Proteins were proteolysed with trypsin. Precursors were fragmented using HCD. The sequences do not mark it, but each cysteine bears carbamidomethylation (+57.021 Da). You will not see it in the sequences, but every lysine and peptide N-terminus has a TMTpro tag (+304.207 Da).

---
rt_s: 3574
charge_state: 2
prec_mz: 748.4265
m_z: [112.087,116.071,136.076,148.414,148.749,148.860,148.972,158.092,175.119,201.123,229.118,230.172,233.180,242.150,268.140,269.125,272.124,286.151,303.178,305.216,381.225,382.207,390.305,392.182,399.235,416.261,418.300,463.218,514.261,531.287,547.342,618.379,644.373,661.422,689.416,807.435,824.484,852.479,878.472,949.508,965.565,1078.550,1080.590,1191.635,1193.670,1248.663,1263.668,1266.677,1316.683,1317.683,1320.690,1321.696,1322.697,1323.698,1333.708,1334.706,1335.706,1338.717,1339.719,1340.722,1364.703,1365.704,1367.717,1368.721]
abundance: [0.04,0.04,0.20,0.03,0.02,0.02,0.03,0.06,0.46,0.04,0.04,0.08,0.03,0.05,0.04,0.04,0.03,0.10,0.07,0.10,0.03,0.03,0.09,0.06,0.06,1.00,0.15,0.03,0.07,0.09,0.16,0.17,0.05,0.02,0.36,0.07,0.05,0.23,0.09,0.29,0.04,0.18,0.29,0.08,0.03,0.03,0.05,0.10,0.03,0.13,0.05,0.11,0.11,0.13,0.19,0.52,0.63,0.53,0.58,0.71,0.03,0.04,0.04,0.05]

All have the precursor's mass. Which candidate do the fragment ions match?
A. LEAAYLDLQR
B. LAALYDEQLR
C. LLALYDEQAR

The answer is A. Compare the matched b and y ions: 17 for A, 5 for B and 3 for C.

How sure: firm
Fragment annotation:
y3+ 416.261
y1+ 175.119
b4+ 689.416
y8+ 949.508
b7+ 1080.590
b5+ 852.479
Imm-Y 136.076
y9+ 1078.550
b3+ 618.379
b2+ 547.342
b1+ 418.300
y2-NH3+ 286.151
cleaved tag 305.216
y4+ 531.287
a1+ 390.305
y7+ 878.472
y2+ 303.178
y4-NH3+ 514.261
y6+ 807.435
internal-YLD 392.182
y1-NH3+ 158.092
y3-NH3+ 399.235
y5+ 644.373
internal-LQ 242.150
a5+ 824.484
b6+ 965.565
Imm-R-NH3 112.087
internal-LD-CO 201.123
internal-LD 229.118
internal-AYLD 463.218
internal-EAA 272.124
b8+ 1193.670
a4+ 661.422